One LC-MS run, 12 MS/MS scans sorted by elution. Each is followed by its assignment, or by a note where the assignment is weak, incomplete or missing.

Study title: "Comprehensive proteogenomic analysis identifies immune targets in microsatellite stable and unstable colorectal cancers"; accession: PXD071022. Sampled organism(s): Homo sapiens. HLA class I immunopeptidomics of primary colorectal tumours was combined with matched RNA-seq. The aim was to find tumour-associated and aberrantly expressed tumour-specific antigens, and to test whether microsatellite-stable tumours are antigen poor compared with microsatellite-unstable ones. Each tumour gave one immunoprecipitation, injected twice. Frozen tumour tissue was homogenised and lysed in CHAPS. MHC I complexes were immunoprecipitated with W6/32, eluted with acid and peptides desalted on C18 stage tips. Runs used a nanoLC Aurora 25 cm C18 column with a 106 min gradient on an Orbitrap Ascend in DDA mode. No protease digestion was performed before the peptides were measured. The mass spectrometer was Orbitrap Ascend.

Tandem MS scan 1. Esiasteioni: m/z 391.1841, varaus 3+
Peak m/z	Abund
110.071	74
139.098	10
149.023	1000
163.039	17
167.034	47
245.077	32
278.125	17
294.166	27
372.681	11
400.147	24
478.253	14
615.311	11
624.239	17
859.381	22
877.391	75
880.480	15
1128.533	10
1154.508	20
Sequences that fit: no peptide assigned
Measured neutral mass: 1170.530 Da

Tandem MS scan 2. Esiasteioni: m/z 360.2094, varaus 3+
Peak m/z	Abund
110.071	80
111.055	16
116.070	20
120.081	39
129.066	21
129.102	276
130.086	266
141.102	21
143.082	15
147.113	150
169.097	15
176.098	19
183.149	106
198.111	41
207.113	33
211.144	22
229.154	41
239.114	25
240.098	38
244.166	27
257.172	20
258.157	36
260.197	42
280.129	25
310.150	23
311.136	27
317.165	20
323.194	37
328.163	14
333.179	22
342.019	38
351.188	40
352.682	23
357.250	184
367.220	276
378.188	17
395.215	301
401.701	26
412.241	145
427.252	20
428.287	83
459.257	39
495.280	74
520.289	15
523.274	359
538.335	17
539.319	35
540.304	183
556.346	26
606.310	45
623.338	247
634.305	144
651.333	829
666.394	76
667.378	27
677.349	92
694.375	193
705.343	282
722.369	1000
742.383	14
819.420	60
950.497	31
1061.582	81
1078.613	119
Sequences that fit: unassigned
Measured neutral mass: 1077.606 Da

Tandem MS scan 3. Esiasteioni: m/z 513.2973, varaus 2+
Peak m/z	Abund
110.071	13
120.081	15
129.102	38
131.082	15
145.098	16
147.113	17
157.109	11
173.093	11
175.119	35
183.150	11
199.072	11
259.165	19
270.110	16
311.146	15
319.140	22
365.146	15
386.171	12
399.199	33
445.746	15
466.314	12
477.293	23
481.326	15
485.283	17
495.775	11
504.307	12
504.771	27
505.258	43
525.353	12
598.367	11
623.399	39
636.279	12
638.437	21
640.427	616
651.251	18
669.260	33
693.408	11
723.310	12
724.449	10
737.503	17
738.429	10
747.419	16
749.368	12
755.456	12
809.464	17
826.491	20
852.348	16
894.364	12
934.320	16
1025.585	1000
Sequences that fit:
1) AQADPLVRR [probable, 85%]
Matched intensity: 73%
From protein: Caprin-1 (CAPRIN1, Q14444)
Residues: 348-356
Measured neutral mass: 1024.580 Da
Order not shown by the fragments: A1-Q2, P5-R8
Peaks accounted for:
y1-H2O 157.109
y1 175.119
b4 386.171
internal-PLVR 466.314
y5-NH3 623.399
y5 640.427
y6-NH3 738.429
y6 755.456
y7-NH3 809.464
y7 826.491
precursor 1025.585

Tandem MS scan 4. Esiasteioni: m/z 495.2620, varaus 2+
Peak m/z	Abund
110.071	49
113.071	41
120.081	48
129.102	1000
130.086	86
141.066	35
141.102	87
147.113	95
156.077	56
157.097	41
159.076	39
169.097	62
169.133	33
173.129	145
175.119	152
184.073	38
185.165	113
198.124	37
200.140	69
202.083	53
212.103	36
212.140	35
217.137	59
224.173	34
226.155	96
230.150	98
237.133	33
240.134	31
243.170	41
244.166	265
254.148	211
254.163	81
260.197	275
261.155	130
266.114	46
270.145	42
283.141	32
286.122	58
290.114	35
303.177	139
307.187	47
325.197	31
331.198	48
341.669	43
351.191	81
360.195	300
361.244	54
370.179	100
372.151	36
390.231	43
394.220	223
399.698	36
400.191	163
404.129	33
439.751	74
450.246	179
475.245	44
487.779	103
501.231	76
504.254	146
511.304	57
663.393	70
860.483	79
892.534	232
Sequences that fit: no confident match
Measured neutral mass: 988.509 Da

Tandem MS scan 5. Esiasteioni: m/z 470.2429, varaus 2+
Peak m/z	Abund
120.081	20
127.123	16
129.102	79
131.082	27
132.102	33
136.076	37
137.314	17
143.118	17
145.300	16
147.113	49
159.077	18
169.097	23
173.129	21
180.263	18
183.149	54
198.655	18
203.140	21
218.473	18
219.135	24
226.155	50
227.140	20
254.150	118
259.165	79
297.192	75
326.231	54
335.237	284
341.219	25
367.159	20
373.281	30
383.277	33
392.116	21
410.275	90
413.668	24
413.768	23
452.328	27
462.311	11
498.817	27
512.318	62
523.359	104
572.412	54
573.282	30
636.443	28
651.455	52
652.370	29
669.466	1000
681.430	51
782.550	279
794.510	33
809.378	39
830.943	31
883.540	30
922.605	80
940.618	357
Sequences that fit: no reliable match
Measured neutral mass: 938.471 Da
Some peaks fit a peptide that may have been co-isolated: GTLPAKLLK (2+, m/z 470.81): y1 147.113, b2 159.077, y3 373.281, y5 572.412, y6 669.466, b7 681.430, y7 782.550, b8 794.510

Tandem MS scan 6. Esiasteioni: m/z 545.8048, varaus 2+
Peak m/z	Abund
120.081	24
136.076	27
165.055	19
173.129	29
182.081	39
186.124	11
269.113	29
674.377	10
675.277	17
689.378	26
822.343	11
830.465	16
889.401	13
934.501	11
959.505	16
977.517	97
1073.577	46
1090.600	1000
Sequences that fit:
1) RSFPSVREL [probable, 85%]
Matched intensity: 74%
From protein: Non-receptor tyrosine-protein kinase TYK2 (TYK2, P29597)
Residues: 521-529
Measured neutral mass: 1089.595 Da
Order not shown by the fragments: S2-R7
Peaks accounted for:
immonium F 120.081
b7 830.465
y8 934.501
b8 959.505
precursor 1090.600

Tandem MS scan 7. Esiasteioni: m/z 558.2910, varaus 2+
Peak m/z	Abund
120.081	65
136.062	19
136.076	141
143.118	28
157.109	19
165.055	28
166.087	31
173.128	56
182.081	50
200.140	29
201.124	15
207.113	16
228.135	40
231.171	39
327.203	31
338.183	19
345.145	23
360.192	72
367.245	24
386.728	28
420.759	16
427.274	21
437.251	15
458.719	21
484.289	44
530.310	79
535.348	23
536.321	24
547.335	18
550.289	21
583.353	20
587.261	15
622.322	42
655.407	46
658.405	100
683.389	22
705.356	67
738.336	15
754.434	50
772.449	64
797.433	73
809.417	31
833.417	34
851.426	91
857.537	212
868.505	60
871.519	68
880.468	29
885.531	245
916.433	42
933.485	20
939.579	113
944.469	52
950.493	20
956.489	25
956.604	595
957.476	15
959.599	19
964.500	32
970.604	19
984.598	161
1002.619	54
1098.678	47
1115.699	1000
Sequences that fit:
1) HIIEETQVF [outside chance, 30%]
Measured neutral mass: 1114.567 Da
Peaks accounted for:
immonium F 120.081
y1 166.087
b5 622.322
b6-H2O 705.356
b7-H2O 833.417
b7 851.426
b8-NH3 933.485
b8 950.493
Further peaks fit a co-eluting peptide: RPLYKNIVL (2+, m/z 558.35): y2 231.171, b3 367.245, b4 530.310, b5 658.405, b6 772.449, b7 885.531, y8 959.599, b8 984.598

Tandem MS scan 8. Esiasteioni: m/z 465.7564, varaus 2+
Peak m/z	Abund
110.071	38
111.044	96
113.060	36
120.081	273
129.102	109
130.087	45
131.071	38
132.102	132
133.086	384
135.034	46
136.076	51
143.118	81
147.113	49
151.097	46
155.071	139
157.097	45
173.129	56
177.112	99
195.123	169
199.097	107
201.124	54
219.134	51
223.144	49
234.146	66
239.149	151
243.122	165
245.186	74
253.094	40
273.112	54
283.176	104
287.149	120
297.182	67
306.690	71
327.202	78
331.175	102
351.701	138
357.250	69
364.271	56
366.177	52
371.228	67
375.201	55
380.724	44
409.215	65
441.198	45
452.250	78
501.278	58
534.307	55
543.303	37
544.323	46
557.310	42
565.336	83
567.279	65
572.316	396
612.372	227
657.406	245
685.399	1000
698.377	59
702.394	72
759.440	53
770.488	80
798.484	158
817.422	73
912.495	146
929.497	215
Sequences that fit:
1) IDHIFASK [secure, 98%]
Matched intensity: 17%
From protein: Serine/threonine-protein kinase Kist (UHMK1, Q8TAS1)
Residues: 258-265
Measured neutral mass: 929.498 Da
Order not shown by the fragments: F5-A6
Peaks accounted for:
immonium H 110.071
immonium F 120.081
y1-H2O 129.102
y1-NH3 130.087
y1 147.113
a2 201.124
y2 234.146
y6^2+ 351.701
b3 366.177
y7^2+ 409.215
y4 452.250
y5 565.336
y6 702.394
y7 817.422

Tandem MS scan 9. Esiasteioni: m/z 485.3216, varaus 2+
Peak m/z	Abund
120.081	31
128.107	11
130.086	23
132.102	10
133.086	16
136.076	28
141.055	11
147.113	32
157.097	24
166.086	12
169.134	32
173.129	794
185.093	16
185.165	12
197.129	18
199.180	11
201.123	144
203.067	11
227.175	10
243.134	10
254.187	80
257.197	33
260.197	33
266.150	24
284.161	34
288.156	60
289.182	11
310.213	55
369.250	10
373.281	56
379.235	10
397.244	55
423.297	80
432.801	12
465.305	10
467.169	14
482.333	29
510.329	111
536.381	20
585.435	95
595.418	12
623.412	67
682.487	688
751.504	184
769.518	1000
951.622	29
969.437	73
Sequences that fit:
1) SLSPVILIK [probable, 95%]
Matched intensity: 84%
From protein: Beta/gamma crystallin domain-containing protein 1 (CRYBG1, Q9Y4K1)
Residues: 1458-1466
Measured neutral mass: 968.629 Da
Order not shown by the fragments: S1-L2, V5-I6
Peaks accounted for:
y1-NH3 130.086
y1 147.113
internal-SP-CO 157.097
internal-PV-CO 169.134
a2 173.129
internal-SP 185.093
internal-PV 197.129
internal-IL-CO 199.180
b2 201.123
internal-IL 227.175
y2 260.197
internal-SPV-H2O 266.150
internal-SPV 284.161
b3 288.156
internal-PVI 310.213
y3 373.281
internal-LSPV 397.244
internal-PVIL 423.297
y8-H2O^2+ 432.801
internal-PVILI 536.381
y5 585.435
y6 682.487
y7-H2O 751.504
y7 769.518

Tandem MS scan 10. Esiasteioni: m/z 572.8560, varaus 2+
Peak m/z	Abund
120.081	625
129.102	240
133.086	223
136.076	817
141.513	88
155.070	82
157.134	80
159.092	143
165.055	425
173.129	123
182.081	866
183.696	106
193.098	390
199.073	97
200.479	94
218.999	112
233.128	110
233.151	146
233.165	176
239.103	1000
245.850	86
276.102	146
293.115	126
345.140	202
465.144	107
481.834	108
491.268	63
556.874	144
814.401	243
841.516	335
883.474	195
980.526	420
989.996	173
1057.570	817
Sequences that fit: no confident match
Measured neutral mass: 1143.697 Da

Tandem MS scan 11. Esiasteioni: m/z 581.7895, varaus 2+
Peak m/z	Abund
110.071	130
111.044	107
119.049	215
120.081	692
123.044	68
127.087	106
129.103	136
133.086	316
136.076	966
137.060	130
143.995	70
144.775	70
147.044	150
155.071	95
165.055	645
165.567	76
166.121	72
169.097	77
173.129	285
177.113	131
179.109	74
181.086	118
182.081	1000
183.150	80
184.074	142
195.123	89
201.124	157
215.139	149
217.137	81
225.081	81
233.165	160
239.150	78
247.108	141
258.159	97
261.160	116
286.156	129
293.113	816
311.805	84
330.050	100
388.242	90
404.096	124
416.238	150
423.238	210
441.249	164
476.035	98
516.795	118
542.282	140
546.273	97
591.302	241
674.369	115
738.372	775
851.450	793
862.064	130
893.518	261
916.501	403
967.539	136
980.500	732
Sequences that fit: unidentified
Measured neutral mass: 1161.564 Da

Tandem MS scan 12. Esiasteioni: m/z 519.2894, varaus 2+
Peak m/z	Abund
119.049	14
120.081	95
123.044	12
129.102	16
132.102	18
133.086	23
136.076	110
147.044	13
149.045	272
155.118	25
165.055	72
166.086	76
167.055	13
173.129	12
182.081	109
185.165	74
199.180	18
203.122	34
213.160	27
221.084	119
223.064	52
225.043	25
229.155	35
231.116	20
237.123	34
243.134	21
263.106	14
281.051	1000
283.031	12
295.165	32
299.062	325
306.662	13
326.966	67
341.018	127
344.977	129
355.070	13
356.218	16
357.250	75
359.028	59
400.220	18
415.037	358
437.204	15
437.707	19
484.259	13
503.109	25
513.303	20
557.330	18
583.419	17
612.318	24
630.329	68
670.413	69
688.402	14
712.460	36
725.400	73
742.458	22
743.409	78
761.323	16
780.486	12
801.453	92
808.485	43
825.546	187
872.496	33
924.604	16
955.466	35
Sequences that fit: unidentified
Measured neutral mass: 1036.564 Da